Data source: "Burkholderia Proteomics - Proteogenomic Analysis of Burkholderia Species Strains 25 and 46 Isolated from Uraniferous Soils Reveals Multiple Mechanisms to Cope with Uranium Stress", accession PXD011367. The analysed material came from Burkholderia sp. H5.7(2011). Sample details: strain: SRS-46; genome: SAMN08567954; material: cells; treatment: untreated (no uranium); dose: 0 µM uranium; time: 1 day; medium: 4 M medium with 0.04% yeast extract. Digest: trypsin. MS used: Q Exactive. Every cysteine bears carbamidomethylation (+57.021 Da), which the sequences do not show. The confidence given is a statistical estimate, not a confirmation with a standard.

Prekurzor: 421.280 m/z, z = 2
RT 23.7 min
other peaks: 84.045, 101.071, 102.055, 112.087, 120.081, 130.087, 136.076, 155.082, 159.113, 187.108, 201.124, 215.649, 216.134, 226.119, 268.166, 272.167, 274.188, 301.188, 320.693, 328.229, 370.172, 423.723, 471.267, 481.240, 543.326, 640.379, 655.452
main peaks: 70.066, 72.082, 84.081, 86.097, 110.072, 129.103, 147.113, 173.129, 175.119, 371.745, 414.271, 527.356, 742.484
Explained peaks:
m/z 147.113: y1 +K
m/z 414.271: y4 +PGL
m/z 527.356: y5 +L
m/z 655.452: y6 +K
m/z 328.229: y6^2
m/z 742.484: y7 +S
m/z 371.745: y7^2
m/z 187.108: b2 +VS
m/z 129.103: y1-H2O
m/z 130.087: y1-NH3
m/z 159.113: a2
m/z 155.082: int(PG)
m/z 216.134: int(SK)
m/z 268.166: int(LPG)
m/z 70.066: imm. P
m/z 72.082: imm. V
m/z 84.081: imm. K-NH3
m/z 86.097: imm. L/I
Hits:
1. VSKLPGLK	99%
Formula: C39H72N10O10; Intensity explained: 71%; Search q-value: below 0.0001; Protein: Proline--tRNA ligase (proS, A0A8I1DQK9); Neutral mass: 840.545 Da